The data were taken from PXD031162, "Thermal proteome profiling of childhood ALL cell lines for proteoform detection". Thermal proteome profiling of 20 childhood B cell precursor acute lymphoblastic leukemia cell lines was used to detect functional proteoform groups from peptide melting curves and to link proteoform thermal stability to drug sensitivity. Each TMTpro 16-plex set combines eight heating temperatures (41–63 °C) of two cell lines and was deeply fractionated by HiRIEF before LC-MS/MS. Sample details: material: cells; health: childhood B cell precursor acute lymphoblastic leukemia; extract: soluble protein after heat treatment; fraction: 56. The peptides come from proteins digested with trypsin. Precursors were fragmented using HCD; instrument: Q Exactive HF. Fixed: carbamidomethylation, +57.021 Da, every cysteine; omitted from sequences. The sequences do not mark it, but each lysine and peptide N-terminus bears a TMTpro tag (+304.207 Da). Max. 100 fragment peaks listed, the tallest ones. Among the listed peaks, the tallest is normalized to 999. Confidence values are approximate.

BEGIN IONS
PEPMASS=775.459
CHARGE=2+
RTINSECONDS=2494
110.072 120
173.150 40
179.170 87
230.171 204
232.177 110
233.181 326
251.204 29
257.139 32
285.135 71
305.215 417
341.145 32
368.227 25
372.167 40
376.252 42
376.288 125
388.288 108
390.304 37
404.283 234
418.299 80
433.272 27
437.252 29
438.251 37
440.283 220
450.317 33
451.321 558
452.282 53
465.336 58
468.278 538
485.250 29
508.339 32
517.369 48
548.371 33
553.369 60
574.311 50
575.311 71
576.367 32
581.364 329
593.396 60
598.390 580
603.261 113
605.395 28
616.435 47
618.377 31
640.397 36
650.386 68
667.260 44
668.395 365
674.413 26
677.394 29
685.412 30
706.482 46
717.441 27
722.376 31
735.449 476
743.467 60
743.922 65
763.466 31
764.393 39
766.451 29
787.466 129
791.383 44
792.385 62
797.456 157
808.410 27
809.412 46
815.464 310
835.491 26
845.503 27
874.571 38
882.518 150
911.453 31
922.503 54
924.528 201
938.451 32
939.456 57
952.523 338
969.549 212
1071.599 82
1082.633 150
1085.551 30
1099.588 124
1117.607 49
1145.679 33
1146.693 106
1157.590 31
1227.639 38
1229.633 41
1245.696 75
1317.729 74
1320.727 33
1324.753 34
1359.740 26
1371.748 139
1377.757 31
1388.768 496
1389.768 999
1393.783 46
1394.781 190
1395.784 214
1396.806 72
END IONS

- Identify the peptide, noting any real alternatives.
  YLSFHFK
Match confidence: high, 99%

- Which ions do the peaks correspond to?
  110.072 is H immonium, 257.139 is int FH-28, 285.135 is int FH, 305.215 is whole tag, 372.167 is int SFH, 440.283 is a1, 451.321 is y1, 468.278 is b1, 485.250 is int LSFH, 553.369 is a2, 581.364 is b2, 598.390 is y2, 640.397 is a3, 650.386 is b3-18, 668.395 is b3, 717.441 is y3-18, 735.449 is y3, 766.451 is precursor-18^2, 787.466 is a4, 797.456 is b4-18, 815.464 is b4, 882.518 is y4, 924.528 is a5, 952.523 is b5, 969.549 is y5, 1071.599 is a6, 1082.633 is y6, 1099.588 is b6